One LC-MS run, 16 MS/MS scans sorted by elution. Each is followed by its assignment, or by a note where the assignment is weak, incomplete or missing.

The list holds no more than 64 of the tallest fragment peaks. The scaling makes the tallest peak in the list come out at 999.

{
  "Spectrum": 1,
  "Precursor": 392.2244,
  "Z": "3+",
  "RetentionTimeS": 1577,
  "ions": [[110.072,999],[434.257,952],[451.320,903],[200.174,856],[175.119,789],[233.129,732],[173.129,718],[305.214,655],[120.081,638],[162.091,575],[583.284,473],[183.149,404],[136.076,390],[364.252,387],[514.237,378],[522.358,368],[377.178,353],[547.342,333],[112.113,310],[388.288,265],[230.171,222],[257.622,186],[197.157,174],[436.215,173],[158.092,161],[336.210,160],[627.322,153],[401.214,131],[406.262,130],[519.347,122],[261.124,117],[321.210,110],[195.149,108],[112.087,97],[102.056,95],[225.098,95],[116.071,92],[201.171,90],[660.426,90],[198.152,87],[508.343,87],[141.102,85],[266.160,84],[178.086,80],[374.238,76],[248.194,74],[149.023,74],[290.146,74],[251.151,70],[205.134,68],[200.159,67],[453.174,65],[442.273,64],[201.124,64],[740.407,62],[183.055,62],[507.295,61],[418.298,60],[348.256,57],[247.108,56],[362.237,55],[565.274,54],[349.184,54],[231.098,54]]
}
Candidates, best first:
* (+304.21)-EILHSDR via the M+1 peak, 0.99
Neutral mass: 1173.651 Da (M+1 peak)
Peak assignments: 110.072 imm(H), 434.257 b(1), 175.119 y(1), 305.214 intact tag, 514.237 y(4), 377.178 y(3), 547.342 b(2), 257.622 y(4)^2+, 158.092 y(1)-NH3, 627.322 y(5), 406.262 a(1), 519.347 a(2), 112.087 imm(R-NH3), 102.056 imm(E), 660.426 b(3), 290.146 y(2), 740.407 y(6)

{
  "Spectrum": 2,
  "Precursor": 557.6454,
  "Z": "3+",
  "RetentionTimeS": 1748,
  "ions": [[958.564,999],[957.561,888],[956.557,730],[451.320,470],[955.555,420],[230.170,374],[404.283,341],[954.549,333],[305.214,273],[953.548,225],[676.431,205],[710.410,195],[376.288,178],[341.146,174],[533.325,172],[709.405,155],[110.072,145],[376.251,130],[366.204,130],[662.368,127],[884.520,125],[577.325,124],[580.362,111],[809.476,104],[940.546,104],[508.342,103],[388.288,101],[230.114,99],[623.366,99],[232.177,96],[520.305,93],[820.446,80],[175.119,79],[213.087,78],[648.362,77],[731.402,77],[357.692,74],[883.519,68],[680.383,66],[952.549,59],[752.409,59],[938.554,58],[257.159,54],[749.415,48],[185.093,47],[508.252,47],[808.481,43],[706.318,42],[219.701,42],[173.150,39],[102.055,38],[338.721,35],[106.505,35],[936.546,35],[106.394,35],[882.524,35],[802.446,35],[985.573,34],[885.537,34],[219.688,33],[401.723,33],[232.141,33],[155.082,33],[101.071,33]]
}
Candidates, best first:
* (+304.21)-ASNATAVEN(+0.98)GK(+304.21), 0.70
Neutral mass: 1669.914 Da
Peak assignments: 451.320 y(1), 305.214 intact tag, 376.251 b(1), 577.325 b(3), 508.342 y(2), 623.366 y(3), 820.446 b(6), 648.362 b(4), 731.402 b(5)-H2O, 752.409 y(4), 749.415 b(5), 102.055 imm(E)

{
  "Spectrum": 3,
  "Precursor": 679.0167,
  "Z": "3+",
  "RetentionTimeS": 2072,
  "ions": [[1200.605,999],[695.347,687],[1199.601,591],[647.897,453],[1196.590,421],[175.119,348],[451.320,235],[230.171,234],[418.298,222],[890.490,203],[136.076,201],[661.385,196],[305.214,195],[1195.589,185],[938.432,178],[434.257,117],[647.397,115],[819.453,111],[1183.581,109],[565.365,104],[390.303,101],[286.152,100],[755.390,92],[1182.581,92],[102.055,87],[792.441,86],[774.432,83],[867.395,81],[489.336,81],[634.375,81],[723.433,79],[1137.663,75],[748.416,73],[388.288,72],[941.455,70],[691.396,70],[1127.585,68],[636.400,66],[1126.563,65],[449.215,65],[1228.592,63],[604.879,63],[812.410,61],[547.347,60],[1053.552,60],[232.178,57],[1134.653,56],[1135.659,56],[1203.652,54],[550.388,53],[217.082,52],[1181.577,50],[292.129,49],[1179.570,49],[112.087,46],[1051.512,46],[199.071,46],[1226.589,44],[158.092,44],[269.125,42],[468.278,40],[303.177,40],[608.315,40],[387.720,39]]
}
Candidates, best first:
* (+304.21)-ELSGTM(+15.99)ENESANK(+304.21) via the M+1 peak, 0.90
Neutral mass: 2034.028 Da (M+1 peak)
Peak assignments: 451.320 y(1), 305.214 intact tag, 434.257 b(1), 565.365 y(2), 102.055 imm(E), 792.441 b(5), 774.432 b(5)-H2O, 634.375 b(3), 723.433 y(4), 691.396 b(4), 636.400 y(3), 547.347 b(2)

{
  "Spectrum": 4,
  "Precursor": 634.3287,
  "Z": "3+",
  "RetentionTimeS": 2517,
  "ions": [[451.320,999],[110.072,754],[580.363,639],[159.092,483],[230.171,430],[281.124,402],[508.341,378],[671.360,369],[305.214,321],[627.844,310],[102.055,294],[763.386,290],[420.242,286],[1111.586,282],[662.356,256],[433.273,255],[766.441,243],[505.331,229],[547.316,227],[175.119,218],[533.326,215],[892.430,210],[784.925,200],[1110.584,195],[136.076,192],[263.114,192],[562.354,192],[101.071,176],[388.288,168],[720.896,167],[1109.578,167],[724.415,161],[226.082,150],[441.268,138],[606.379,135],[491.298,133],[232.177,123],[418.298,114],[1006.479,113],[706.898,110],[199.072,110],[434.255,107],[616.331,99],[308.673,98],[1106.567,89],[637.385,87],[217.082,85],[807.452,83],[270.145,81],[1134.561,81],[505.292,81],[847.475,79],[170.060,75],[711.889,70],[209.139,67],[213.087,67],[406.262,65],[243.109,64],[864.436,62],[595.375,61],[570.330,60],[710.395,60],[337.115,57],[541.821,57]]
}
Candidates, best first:
* (+304.21)-QNSEENQWEK(+304.21) via the M+1 peak, 0.99
Neutral mass: 1899.964 Da (M+1 peak)
Peak assignments: 451.320 y(1), 580.363 y(2), 159.092 imm(W), 305.214 intact tag, 102.055 imm(E), 763.386 b(4), 433.273 b(1), 766.441 y(3), 547.316 b(2), 892.430 b(5), 562.354 y(2)-H2O, 101.071 imm(Q), 1006.479 b(6), 616.331 b(3)-H2O, 864.436 a(5)

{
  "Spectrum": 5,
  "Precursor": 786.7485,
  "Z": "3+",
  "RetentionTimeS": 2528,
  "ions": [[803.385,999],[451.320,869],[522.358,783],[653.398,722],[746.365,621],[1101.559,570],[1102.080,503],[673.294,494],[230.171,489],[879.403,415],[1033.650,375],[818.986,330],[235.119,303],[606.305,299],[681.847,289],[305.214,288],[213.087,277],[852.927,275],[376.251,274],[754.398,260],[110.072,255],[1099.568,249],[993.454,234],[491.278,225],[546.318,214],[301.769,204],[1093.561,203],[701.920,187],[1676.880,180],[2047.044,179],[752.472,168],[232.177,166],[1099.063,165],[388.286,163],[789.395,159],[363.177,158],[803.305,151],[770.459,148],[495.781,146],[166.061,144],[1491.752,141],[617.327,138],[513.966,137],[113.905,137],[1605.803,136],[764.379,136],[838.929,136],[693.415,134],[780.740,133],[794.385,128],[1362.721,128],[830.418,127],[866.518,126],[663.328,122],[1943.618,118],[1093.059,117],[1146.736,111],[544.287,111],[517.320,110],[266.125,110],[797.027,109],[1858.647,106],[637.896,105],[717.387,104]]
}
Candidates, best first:
* (+304.21)-ATRVEEGGEEENVMAK(+304.21) via the M+1 peak, 0.99
Neutral mass: 2357.224 Da (M+1 peak)
Peak assignments: 803.385 b(12)^2+, 451.320 y(1), 522.358 y(2), 653.398 y(3), 746.365 b(11)^2+, 681.847 b(10)^2+, 305.214 intact tag, 852.927 b(13)^2+, 376.251 b(1), 752.472 y(4), 495.781 b(6)^2+, 1491.752 b(11), 617.327 b(9)^2+, 780.740 p-NH3^3+, 794.385 b(12)-H2O^2+, 866.518 y(5), 544.287 b(8)-NH3^2+

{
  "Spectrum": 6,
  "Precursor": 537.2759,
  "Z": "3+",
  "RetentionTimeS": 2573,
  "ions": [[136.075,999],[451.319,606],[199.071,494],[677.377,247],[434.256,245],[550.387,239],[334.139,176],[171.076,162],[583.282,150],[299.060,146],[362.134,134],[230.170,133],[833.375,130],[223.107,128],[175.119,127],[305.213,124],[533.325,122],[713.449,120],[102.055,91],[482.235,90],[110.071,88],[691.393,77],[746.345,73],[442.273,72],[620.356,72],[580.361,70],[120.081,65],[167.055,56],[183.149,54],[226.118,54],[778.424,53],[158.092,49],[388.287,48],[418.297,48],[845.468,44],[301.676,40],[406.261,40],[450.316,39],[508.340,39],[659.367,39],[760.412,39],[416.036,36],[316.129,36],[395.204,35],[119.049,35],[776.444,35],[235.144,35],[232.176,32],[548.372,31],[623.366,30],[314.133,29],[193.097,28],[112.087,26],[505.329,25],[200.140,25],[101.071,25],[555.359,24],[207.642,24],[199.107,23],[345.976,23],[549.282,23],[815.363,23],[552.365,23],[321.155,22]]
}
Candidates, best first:
* (+304.21)-EVSGVSYTSGYR via the M+1 peak, 0.99
Neutral mass: 1608.806 Da (M+1 peak)
Peak assignments: 136.075 imm(Y), 677.377 b(4), 434.256 b(1), 583.282 y(5), 833.375 y(7), 175.119 y(1), 305.213 intact tag, 533.325 b(2), 102.055 imm(E), 482.235 y(4), 746.345 y(6), 620.356 b(3), 158.092 y(1)-NH3, 845.468 b(6)-H2O, 406.261 a(1), 659.367 b(4)-H2O, 395.204 y(3), 776.444 b(5), 112.087 imm(R-NH3), 505.329 a(2), 815.363 y(7)-H2O, 321.155 y(2)-NH3

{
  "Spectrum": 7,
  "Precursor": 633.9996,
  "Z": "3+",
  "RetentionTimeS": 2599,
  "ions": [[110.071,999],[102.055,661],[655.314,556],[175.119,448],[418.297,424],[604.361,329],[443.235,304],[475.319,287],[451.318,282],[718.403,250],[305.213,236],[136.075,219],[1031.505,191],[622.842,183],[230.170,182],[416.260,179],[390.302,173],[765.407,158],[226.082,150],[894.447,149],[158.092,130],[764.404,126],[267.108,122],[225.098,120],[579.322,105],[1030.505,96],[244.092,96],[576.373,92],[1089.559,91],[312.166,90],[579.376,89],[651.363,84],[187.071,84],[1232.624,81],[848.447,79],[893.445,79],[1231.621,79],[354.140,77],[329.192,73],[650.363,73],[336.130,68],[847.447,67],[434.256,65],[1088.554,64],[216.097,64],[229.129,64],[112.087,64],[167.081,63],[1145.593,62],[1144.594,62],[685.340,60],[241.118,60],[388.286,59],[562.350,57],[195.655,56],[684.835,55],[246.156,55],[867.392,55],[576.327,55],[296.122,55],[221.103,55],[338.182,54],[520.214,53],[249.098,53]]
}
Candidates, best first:
* (+304.21)-ESLRLEPDPDNPGR via the M+1 peak, 0.75
Neutral mass: 1898.977 Da (M+1 peak)
Peak assignments: 102.055 imm(E), 655.314 y(6), 175.119 y(1), 443.235 y(4), 305.213 intact tag, 622.842 b(8)^2+, 158.092 y(1)-NH3, 312.166 y(3)-NH3, 329.192 y(3), 434.256 b(1), 112.087 imm(R-NH3), 867.392 y(8)

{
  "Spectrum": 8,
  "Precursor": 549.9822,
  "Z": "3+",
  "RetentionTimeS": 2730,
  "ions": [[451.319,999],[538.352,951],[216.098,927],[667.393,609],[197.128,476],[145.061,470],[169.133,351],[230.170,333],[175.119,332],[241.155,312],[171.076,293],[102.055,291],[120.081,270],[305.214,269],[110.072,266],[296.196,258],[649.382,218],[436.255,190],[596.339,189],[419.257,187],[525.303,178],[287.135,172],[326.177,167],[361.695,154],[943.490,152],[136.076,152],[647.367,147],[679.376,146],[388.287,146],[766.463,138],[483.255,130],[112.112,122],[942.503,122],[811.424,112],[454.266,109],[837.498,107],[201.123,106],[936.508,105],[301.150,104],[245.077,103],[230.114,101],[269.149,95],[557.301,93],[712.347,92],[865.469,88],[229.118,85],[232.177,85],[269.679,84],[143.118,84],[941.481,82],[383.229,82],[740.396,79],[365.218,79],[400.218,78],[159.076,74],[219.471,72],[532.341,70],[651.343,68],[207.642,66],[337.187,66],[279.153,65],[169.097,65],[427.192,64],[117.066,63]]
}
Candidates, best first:
* SGAAPVVSAAAVESK(+304.21), 0.99
Neutral mass: 1646.925 Da
Peak assignments: 451.319 y(1), 538.352 y(2), 216.098 b(3), 667.393 y(3), 197.128 internal-PV, 145.061 b(2), 169.133 internal-PV-CO, 102.055 imm(E), 305.214 intact tag, 296.196 internal-PVV, 649.382 y(3)-H2O, 419.257 y(5)^2+, 525.303 internal-PVVSAA, 287.135 b(4), 766.463 y(4), 483.255 b(6), 811.424 b(10), 454.266 internal-PVVSA, 837.498 y(5), 201.123 internal-VE-CO, 301.150 internal-SAAA, 230.114 internal-SAA, 229.118 internal-VE, 269.679 y(2)^2+, 383.229 internal-PVVS, 740.396 b(9), 159.076 internal-SA, 651.343 b(8)-H2O, 169.097 internal-AP, 117.066 a(2)

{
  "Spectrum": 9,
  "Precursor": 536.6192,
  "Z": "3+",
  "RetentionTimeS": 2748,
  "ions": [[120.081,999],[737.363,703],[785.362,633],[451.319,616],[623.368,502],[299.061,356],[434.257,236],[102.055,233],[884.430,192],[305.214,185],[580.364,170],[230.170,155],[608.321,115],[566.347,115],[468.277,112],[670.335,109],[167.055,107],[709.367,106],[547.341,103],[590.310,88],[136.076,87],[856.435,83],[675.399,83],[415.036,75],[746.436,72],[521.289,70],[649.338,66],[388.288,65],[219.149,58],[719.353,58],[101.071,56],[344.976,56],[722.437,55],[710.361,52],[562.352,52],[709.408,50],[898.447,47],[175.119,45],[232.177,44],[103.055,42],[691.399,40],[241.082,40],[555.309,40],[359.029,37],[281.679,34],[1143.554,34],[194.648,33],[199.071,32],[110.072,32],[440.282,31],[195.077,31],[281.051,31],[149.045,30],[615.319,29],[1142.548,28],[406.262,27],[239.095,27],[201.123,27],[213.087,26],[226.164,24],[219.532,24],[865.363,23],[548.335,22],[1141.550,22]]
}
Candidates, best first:
* (+304.21)-YSDDIEEK(+304.21) via the M+1 peak, 0.99
Neutral mass: 1606.836 Da (M+1 peak)
Peak assignments: 785.362 b(4), 451.319 y(1), 102.055 imm(E), 305.214 intact tag, 580.364 y(2), 468.277 b(1), 670.335 b(3), 136.076 imm(Y), 562.352 y(2)-H2O, 709.408 y(3), 898.447 b(5), 691.399 y(3)-H2O, 555.309 b(2), 281.679 y(2)-H2O^2+, 440.282 a(1), 226.164 y(1)^2+

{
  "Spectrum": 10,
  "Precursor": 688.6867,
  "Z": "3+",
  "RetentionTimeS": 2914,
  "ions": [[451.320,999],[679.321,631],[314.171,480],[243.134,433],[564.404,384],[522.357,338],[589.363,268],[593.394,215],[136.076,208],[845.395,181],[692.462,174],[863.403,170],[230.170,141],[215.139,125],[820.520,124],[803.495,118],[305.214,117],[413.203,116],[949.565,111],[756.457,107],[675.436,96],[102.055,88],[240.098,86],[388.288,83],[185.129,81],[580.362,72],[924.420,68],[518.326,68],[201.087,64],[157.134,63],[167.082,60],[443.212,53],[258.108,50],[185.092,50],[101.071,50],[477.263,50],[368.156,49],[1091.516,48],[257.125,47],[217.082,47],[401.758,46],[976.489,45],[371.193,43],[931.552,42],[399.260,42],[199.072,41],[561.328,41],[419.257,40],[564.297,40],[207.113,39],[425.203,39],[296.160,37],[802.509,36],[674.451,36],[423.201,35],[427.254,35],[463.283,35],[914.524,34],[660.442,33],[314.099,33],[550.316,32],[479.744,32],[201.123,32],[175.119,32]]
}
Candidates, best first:
* (+304.21)-GDSDPSLDSEYAAK(+304.21) via the M+1 peak, 0.99
Neutral mass: 2063.038 Da (M+1 peak)
Peak assignments: 451.320 y(1), 679.321 b(4), 522.357 y(2), 593.394 y(3), 136.076 imm(Y), 845.395 b(6)-H2O, 863.403 b(6), 305.214 intact tag, 413.203 internal-DPSL, 756.457 y(4), 102.055 imm(E), 477.263 b(2), 1091.516 b(8), 976.489 b(7), 564.297 b(3)

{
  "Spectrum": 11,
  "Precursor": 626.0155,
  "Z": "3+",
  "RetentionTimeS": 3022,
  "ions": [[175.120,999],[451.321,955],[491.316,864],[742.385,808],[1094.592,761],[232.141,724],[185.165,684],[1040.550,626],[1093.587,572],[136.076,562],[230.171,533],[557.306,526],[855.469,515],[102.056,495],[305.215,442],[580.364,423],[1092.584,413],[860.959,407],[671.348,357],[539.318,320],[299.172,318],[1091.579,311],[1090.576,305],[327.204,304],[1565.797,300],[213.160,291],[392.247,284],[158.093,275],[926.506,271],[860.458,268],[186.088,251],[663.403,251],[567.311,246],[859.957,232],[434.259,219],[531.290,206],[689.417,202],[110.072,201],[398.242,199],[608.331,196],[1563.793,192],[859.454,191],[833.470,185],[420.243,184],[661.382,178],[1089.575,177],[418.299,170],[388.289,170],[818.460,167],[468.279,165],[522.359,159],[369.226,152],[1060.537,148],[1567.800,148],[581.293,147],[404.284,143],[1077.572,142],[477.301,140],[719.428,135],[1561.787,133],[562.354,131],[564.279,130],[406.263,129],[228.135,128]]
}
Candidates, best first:
* (+304.21)-SVPTEESLM(+15.99)EK(+304.21) via the M+2 peak, 0.65
Neutral mass: 1875.025 Da (M+2 peak)
Peak assignments: 451.321 y(1), 491.316 b(2), 102.056 imm(E), 305.215 intact tag, 580.364 y(2), 392.247 b(1), 663.403 y(3)-CH4SO, 689.417 b(4), 818.460 b(5), 562.354 y(2)-H2O

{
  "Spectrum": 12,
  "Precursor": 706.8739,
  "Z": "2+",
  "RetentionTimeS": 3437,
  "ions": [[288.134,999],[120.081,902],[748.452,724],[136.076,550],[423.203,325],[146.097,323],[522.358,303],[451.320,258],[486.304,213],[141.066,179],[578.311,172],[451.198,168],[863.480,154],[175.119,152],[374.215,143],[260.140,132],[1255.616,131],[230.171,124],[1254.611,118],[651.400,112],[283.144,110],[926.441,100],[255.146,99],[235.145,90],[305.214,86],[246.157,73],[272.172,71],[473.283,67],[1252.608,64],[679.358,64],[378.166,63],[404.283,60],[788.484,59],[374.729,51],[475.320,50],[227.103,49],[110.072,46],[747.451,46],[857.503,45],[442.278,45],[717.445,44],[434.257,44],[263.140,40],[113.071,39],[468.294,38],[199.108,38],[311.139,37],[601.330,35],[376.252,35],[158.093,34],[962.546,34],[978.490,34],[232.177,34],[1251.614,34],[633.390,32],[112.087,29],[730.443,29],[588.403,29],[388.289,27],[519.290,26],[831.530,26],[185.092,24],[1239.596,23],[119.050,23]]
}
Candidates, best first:
* (+304.21)-EFTEDLTPR via the M+1 peak, 0.70
Neutral mass: 1411.733 Da (M+1 peak)
Peak assignments: 120.081 imm(F), 486.304 y(4), 175.119 y(1), 926.441 b(5), 255.146 y(2)-NH3, 235.145 y(4)-NH3^2+, 305.214 intact tag, 272.172 y(2), 378.166 internal-FTE, 434.257 b(1), 468.294 y(4)-H2O, 601.330 y(5), 158.093 y(1)-NH3, 978.490 y(8), 112.087 imm(R-NH3)

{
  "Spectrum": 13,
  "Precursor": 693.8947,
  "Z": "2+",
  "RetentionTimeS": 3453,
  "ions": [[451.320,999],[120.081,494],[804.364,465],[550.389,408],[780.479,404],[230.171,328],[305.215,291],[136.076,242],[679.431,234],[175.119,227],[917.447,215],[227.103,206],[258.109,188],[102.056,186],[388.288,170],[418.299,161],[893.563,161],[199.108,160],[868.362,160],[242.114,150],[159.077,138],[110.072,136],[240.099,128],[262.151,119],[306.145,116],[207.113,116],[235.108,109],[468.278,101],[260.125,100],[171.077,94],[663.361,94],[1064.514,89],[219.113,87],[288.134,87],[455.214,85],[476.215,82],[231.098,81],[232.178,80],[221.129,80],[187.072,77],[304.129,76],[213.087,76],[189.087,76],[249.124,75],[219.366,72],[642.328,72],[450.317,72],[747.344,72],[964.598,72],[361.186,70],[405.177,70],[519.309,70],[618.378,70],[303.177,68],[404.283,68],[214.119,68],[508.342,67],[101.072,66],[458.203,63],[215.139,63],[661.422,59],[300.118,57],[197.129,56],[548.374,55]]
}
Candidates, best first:
* TSSFALTEVK(+304.21), 0.99
Neutral mass: 1385.775 Da
Peak assignments: 451.320 y(1), 120.081 imm(F), 550.389 y(2), 780.479 y(4), 305.215 intact tag, 679.431 y(3), 258.109 b(3)-H2O, 102.056 imm(E), 893.563 y(5), 306.145 internal-SFA, 171.077 b(2)-H2O, 288.134 internal-SFA-H2O, 476.215 b(5)-H2O, 189.087 b(2), 964.598 y(6), 405.177 b(4)-H2O, 661.422 y(3)-H2O

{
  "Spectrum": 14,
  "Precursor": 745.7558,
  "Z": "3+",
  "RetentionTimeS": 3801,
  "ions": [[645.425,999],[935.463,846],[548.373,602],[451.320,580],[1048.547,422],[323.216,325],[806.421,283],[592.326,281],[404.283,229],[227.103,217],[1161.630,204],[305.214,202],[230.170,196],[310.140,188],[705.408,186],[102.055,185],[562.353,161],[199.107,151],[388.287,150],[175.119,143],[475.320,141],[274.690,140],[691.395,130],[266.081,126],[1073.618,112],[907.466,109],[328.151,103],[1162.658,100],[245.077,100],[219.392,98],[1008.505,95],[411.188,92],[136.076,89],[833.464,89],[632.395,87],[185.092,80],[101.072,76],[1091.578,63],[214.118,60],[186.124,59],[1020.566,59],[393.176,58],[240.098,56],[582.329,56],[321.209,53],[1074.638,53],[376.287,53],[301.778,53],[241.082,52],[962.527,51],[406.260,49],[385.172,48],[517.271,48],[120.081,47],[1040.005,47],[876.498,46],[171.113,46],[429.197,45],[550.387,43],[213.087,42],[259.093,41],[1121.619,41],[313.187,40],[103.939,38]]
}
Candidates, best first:
* (+304.21)-VASEDEIIPETTPPK(+304.21) via the M+1 peak, 0.99
Neutral mass: 2234.246 Da (M+1 peak)
Peak assignments: 645.425 y(3), 935.463 b(6), 548.373 y(2), 451.320 y(1), 1048.547 b(7), 323.216 y(3)^2+, 806.421 b(5), 404.283 b(1), 227.103 internal-PE, 1161.630 b(8), 305.214 intact tag, 310.140 internal-PET-H2O, 102.055 imm(E), 562.353 b(3), 199.107 internal-TP, 475.320 b(2), 274.690 y(2)^2+, 691.395 b(4), 1073.618 y(7), 907.466 y(14)-NH3^2+, 328.151 internal-PET, 245.077 internal-ED, 376.287 a(1), 171.113 internal-TP-CO, 429.197 internal-PETT

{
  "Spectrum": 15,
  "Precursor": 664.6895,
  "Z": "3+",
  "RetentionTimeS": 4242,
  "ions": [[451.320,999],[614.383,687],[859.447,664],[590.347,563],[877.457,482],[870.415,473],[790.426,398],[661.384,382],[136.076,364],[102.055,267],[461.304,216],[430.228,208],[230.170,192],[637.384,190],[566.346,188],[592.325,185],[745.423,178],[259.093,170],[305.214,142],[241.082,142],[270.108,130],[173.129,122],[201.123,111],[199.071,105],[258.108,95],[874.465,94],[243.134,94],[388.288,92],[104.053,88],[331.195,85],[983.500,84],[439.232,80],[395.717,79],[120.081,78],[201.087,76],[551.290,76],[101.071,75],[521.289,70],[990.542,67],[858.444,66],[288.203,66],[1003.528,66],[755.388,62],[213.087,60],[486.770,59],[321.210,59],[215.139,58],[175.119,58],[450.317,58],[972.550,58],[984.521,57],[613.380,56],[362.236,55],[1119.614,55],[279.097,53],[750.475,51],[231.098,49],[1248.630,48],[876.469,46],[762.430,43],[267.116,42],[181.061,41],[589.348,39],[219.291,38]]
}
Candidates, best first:
* (+304.21)-SEAYDIQ(+0.98)ELADK(+304.21) via the M+1 peak, 0.60
* (+304.21)-SEAYDIQELADK(+304.21) via the M+2 peak, 0.25
Neutral mass: 1991.047 Da (M+1 peak)
Peak assignments, taking the likeliest candidate: 451.320 y(1), 870.415 b(5), 136.076 imm(Y), 102.055 imm(E), 637.384 y(3), 566.346 y(2), 592.325 b(3), 305.214 intact tag, 983.500 b(6), 521.289 b(2), 990.542 y(6)-H2O, 755.388 b(4), 750.475 y(4)

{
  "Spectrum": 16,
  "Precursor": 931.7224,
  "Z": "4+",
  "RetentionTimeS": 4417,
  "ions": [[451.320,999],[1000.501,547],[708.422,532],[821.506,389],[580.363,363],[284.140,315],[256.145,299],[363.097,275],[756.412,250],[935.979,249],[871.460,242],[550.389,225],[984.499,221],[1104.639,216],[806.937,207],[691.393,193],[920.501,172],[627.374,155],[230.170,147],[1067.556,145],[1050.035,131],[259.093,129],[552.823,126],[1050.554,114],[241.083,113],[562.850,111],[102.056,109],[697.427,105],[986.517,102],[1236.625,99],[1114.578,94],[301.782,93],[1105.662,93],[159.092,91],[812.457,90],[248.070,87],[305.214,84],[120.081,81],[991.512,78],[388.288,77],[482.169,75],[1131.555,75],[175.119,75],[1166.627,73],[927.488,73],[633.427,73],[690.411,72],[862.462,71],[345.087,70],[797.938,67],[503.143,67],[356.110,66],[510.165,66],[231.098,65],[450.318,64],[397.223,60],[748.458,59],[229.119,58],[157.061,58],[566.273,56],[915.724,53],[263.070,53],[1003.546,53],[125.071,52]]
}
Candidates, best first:
* (+304.21)-K(+304.21)NSSVEEETEEEVEEDM(+15.99)PWIQEK(+304.21) via the M+1 peak, 0.99
Neutral mass: 3722.860 Da (M+1 peak)
Peak assignments: 451.320 y(1), 1000.501 b(12)^2+, 708.422 y(3), 821.506 y(4), 580.363 y(2), 284.140 internal-PW, 256.145 internal-PW-CO, 756.412 b(8)^2+, 935.979 b(11)^2+, 871.460 b(10)^2+, 1104.639 y(6), 806.937 b(9)^2+, 691.393 y(3)-NH3, 627.374 b(6)^2+, 1050.035 b(13)^2+, 259.093 internal-EE, 552.823 y(6)^2+, 241.083 internal-EE-H2O, 562.850 b(5)^2+, 102.056 imm(E), 159.092 imm(W), 305.214 intact tag, 690.411 y(3)-H2O, 797.938 b(9)-H2O^2+, 231.098 internal-ET, 397.223 internal-PWI, 229.119 internal-VE, 263.070 internal-DM(+15.99)

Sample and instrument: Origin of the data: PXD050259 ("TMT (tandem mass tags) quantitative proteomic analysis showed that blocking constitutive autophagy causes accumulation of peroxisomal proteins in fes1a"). Organism of origin: Arabidopsis thaliana. Sample conditions: material: seedlings; medium: MS solid medium. The proteins were cleaved with trypsin. The peptide ions were fragmented by HCD; the mass spectrometer was Q Exactive HF.